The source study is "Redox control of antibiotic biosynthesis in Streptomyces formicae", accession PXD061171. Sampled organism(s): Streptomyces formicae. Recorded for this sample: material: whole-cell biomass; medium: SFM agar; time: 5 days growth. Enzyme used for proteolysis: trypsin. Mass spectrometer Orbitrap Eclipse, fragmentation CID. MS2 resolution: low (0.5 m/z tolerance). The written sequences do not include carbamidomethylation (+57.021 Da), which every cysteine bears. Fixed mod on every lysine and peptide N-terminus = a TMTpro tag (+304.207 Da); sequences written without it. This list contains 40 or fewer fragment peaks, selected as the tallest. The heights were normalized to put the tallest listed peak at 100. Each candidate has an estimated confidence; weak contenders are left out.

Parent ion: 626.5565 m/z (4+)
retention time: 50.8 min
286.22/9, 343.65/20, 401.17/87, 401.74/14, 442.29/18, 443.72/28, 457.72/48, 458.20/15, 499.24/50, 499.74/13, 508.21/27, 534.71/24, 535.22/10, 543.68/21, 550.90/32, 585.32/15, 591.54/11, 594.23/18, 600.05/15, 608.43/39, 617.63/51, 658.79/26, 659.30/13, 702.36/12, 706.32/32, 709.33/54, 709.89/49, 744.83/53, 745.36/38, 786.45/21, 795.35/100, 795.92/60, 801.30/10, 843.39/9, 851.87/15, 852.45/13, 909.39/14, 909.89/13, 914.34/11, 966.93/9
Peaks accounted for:
706.32 y(6)
843.39 y(7)
550.90 y(10)++
608.43 y(11)++
658.79 y(12)++
709.33 y(13)++
744.83 y(14)++
851.87 y(16)++
909.39 y(17)++
966.93 y(18)++
442.29 b(1)
286.22 b(2)++
343.65 b(3)++
801.30 b(4)
401.17 b(4)++
508.21 b(6)++
543.68 b(7)++
702.36 b(10)++
457.72 b(5)++ or y(8)++
594.23 b(8)++ or b(14)-H2O+++
786.45 b(12)-H2O++ or y(15)-H2O++
795.35 y(15)++ or b(12)++
914.34 y(8) or b(5)
Hits:
#1 HEN(deam)DITATTDVSAHPEFASR (0.95)
PTMs: deamidation on N3; Molecular formula: C100[13C]7H164N28[15N]2O39; Theoretical neutral mass: 2502.1948 Da; Error: +0.9 ppm; Intensity explained: 61%; Source protein: glycerophosphodiester phosphodiesterase (KY5_1352c, A0A291Q3N0); Protein's organism: Streptomyces formicae; Observed mass: 2502.197 Da; Residues the ladder does not order: I5-T6, V11-A13, P15-R20